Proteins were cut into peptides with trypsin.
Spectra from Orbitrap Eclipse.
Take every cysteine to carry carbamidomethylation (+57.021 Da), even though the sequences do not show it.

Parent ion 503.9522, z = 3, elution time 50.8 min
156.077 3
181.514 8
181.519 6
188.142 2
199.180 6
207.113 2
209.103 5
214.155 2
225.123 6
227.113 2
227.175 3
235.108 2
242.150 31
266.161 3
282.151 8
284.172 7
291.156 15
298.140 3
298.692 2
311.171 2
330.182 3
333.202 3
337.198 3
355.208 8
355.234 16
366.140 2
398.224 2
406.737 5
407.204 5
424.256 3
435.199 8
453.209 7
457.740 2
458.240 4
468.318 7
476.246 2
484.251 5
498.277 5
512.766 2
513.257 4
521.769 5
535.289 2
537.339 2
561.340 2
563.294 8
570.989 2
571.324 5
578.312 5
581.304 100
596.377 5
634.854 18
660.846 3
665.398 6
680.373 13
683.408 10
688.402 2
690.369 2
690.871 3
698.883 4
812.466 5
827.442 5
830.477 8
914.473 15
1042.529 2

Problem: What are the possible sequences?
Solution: LQLLQSFVPEAHK - 0.99

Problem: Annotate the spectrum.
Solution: 199.180 [int(LL-CO)]; 207.113 [int(SF-CO)]; 209.103 [int(AH)]; 214.155 [a2]; 225.123 [b2-NH3]; 227.175 [int(LL)]; 235.108 [int(SF)]; 242.150 [b2]; 266.161 [y2-H2O]; 282.151 [y5-H2O++]; 284.172 [y2]; 291.156 [y5++]; 298.140 [int(PEA)]; 337.198 [y3-H2O]; 355.208 [y3]; 355.234 [b3]; 435.199 [int(PEAH)]; 457.740 [y8++]; 468.318 [b4]; 484.251 [y4]; 498.277 [precursor-NH3+++]; 512.766 [y9-H2O++]; 513.257 [y9-NH3++]; 521.769 [y9++]; 563.294 [y5-H2O]; 578.312 [y10++]; 581.304 [y5]; 596.377 [b5]; 634.854 [y11++]; 665.398 [b6-H2O]; 680.373 [y6]; 683.408 [b6]; 690.369 [y12-NH3++]; 690.871 [y12-NH3++ isotope]; 698.883 [y12++]; 812.466 [b7-H2O]; 827.442 [y7]; 830.477 [b7]; 914.473 [y8]; 1042.529 [y9]

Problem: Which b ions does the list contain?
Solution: b2, b3, b4, b5, b6 and b7.